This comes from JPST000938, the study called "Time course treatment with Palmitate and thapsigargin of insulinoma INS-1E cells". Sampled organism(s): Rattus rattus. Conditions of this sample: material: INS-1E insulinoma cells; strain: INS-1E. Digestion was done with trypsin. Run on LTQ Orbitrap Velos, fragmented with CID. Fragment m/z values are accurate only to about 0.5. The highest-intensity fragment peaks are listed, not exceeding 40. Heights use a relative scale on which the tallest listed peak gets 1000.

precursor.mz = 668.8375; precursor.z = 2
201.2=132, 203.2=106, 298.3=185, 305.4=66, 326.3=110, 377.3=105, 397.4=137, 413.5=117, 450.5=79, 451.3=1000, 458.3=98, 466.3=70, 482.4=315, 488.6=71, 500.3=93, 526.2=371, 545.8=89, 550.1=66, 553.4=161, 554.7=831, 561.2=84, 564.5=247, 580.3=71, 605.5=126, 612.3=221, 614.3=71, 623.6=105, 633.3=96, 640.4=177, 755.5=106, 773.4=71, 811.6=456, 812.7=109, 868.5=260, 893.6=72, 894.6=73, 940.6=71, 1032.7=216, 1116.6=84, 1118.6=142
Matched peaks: 451.3 (y1 +K[+304.2054]), 564.5 (y2 +I), 811.6 (y4 +C[+57.0215]S), 940.6 (y5 +E), 554.7 (y7^2+ +PA), 612.3 (y8^2+ +D), 326.3 (b3 +[+42.0106]-ADP), 397.4 (b4 +A), 526.2 (b5 +E), 773.4 (b7 +C[+57.0215]S), 755.5 (b7-H2O), 868.5 (b8-H2O), 201.2 (a2), 298.3 (a3), 812.7 (y4 isotope)
Ranked matches:
1) [+42.0106]-ADPAEC[+57.0215]SIK[+304.2054]: very strong
Modifications: acetylation on the N-terminus, carbamidomethylation on C6 and an iTRAQ 8-plex tag on K9 | Molecular formula: C49[13C]7H93N14[15N]O20S | Theoretical neutral mass: 1335.6647 Da | Share of listed intensity explained: 61% | Cleavages seen: 7 of 8 | Source protein: Kinesin heavy chain isoform 5C (Kif5c, P56536) | Measured neutral mass: 1335.660 Da | Order taken from the database: C6-S7